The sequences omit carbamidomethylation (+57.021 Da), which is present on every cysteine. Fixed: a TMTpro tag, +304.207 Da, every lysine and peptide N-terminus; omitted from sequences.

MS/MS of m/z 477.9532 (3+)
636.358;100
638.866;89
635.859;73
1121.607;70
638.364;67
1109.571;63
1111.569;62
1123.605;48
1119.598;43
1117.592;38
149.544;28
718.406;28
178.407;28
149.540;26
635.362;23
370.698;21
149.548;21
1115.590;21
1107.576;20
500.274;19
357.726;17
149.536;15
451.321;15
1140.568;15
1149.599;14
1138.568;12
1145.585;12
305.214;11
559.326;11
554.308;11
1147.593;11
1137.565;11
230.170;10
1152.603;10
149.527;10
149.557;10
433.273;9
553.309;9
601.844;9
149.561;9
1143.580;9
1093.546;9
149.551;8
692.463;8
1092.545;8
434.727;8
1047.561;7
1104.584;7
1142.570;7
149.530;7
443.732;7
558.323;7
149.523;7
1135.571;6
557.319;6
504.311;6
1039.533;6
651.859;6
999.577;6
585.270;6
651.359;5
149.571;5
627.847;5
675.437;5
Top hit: QAVDQIK with a sodium ion in place of a proton (+21.982 Da) (unlocalised) [40%]; or other [60%]
Explained peaks: [(305.214, "cleaved tag"), (433.273, "b1"), (451.321, "y1"), (504.311, "b2"), (675.437, "y3-NH3"), (692.463, "y3"), (999.577, "y6")]

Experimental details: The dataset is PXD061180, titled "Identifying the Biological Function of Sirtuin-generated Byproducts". The sample was taken from Homo sapiens. Conditions of this sample: strain: HCT116; material: cell lysate; extract: soluble fraction after 48-58 °C heat gradient; multiplexed treatments: water control, O-acetyl-ADP-ribose, ADP-ribose, nicotinamide, NAD, AMP (1 mM each). enzyme=trypsin. These are HCD spectra acquired on Orbitrap Fusion Lumos.